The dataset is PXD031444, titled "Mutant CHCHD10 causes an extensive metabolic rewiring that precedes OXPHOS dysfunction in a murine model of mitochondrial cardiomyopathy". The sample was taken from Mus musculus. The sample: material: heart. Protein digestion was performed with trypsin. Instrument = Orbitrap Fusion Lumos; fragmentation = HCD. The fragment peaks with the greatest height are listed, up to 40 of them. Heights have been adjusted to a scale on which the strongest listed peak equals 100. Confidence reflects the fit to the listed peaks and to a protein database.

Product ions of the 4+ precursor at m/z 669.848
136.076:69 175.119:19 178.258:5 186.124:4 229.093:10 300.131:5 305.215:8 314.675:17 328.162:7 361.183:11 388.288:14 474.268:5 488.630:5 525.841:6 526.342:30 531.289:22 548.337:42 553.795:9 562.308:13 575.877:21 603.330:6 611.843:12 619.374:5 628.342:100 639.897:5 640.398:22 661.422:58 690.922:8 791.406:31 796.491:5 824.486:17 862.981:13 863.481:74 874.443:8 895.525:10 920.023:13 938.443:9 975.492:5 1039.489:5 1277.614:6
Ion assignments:
y1 175.119
y3 361.183
y4 474.268
y5 531.289
y6 628.342
y6++ 314.675
y7 791.406
y8 938.443
y9 1039.489
b2 548.337
b3 661.422
b4 824.486
b5 895.525
b7++ 562.308
b8++ 611.843
y8-CH4SO 874.443
y9-CH4SO 975.492
y13-CH4SO 1277.614
b7-NH3++ 553.795
b8-NH3++ 603.330
a4 796.491
NN internal 229.093
ANN internal 300.131
NNV internal 328.162
imm. Y 136.076
intact tag 305.215
Ranked matches: {"K[TMTpro]DLYANNVLSGGTTM[Oxidation]YPGIADR": "99%"}
Modified residues: a TMTpro tag on K1 and oxidation on M15; Chemical formula: C110[13C]7H187N29[15N]2O38S; Theoretical neutral mass: 2675.3550 Da; Precursor neutral mass: 2675.363 Da; Stretches of unproven order: K1-D2, L9-T13, A20-D21